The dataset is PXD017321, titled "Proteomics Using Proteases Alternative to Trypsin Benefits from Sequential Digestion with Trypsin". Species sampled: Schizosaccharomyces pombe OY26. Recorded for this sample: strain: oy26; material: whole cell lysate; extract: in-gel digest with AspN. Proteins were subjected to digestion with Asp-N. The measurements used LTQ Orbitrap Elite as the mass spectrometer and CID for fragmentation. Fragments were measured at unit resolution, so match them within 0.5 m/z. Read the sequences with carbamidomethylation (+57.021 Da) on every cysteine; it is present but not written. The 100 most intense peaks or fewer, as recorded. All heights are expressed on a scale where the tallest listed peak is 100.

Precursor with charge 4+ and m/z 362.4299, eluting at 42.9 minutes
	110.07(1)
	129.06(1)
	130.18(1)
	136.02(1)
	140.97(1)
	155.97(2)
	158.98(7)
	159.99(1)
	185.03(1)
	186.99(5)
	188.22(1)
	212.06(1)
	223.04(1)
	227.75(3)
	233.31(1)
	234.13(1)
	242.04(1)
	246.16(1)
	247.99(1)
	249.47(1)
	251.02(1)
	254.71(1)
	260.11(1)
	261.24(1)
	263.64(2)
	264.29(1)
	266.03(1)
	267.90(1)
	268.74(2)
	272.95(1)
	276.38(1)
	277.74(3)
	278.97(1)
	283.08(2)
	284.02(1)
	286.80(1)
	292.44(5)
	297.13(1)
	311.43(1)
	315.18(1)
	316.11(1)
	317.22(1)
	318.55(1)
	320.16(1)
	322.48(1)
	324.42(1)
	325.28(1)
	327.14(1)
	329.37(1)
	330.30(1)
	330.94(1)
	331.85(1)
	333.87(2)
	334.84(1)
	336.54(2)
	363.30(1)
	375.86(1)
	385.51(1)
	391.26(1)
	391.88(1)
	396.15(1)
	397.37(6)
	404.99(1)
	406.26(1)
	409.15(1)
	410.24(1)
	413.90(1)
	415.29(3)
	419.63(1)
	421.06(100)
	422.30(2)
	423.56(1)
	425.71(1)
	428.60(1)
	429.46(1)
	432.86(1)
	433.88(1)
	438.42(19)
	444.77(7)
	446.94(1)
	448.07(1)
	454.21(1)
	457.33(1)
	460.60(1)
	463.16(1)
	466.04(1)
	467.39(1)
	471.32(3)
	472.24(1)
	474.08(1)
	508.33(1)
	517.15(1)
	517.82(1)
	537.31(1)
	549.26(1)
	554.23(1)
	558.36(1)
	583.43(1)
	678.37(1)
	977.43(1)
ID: DAARSAYEEGLKH (very strong, 99%)
Mods: none
Theoretical neutral mass: 1445.6899 Da
Precursor error: +0.4 ppm
Organism: Schizosaccharomyces pombe
Ions assigned:
mz,ion
158.98,a2
186.99,b2
227.75,y4^2+
277.74,b6-H2O^2+
421.06,y11^3+
438.42,y7^2+
444.77,y12^3+